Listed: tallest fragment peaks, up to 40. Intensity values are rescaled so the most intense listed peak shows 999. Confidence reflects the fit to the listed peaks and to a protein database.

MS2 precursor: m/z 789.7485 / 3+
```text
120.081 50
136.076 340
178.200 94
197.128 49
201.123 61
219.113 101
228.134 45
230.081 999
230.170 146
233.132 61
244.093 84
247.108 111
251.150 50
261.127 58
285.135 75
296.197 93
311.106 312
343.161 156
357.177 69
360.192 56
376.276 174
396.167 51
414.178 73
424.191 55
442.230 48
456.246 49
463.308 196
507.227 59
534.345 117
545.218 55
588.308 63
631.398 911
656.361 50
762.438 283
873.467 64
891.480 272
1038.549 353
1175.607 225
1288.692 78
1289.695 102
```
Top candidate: YM(+15.99)LTVVQDILHFEMPASK(+229.16) (prob. 0.99)
Mods: oxidation on M2 and a TMT 6/10/11-plex tag on K18; Error: +0.8 ppm; Backbone bonds with an ion: 11 of 17; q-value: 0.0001; Measured neutral mass: 2366.224 Da; Residues the ladder does not order: Y1-M2, T4-I9
Peak assignments: {"376.276": "y1", "463.308": "y2", "534.345": "y3", "631.398": "y4", "762.438": "y5", "891.480": "y6", "1038.549": "y7", "1175.607": "y8", "588.308": "y8 2+", "1288.692": "y9", "311.106": "b2", "424.191": "b3", "873.467": "y6-H2O", "247.108": "b2-CH4SO", "360.192": "b3-CH4SO", "507.227": "b4-H2O", "201.123": "int. TV", "228.134": "int. VQ", "233.132": "int. M(+15.99)L-CO", "244.093": "int. QD", "251.150": "int. LH", "261.127": "int. M(+15.99)L", "285.135": "int. HF", "343.161": "int. VQD", "357.177": "int. QDI", "396.167": "int. HFE-H2O", "414.178": "int. HFE", "442.230": "int. VVQD", "456.246": "int. VQDI", "545.218": "int. HFEM", "120.081": "F immonium", "136.076": "Y immonium", "230.170": "tag ion", "1289.695": "y9 isotope"}

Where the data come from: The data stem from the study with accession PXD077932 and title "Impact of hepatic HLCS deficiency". The sample under study is from Mus musculus. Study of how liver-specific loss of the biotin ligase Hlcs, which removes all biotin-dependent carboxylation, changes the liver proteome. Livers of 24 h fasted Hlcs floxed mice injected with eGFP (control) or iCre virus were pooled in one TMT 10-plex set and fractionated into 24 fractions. Sample conditions: run type: fraction series; material: liver; genotype: Hlcs floxed; time: 24 h fasted; tmt mix: eGFP-injected control and iCre-injected Hlcs liver knockout; fraction: 7. The enzyme used for digestion was trypsin. Acquisition details: instrument Orbitrap Fusion Lumos, fragmentation HCD.